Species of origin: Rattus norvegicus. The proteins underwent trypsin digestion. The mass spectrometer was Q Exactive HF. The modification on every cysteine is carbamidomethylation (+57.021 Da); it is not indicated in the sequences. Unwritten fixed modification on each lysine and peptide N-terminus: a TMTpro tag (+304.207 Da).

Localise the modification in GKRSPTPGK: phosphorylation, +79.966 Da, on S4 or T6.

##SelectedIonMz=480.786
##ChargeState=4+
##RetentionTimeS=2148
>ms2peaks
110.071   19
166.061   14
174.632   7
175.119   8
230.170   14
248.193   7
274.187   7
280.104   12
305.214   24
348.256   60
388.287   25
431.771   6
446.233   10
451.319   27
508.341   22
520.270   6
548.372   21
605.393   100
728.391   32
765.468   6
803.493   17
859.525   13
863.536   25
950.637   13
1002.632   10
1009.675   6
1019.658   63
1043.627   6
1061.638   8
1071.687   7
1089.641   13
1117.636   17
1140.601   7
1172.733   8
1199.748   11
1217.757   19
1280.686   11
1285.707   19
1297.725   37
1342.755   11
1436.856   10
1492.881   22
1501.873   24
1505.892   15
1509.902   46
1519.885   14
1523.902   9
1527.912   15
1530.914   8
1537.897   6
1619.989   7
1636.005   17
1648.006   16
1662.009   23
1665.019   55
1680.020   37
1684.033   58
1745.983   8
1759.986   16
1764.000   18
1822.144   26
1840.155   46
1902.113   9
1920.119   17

A modification at S4 accounts for y5 at 803.493 and b4 at 1117.636, whereas one at T6 does not. The peptide is GKRS(ph)PTPGK; the site is S4.

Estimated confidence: 0.98
Labelled peaks: 605.393 -> y3, 1019.658 -> b4-H3PO4, 1297.725 -> b6-H2O, 451.319 -> y1, 305.214 -> whole tag, 508.341 -> y2, 1217.757 -> b6-H3PO4, 803.493 -> y5, 1920.119 -> precursor, 1117.636 -> b4, 1089.641 -> a4, 950.637 -> b3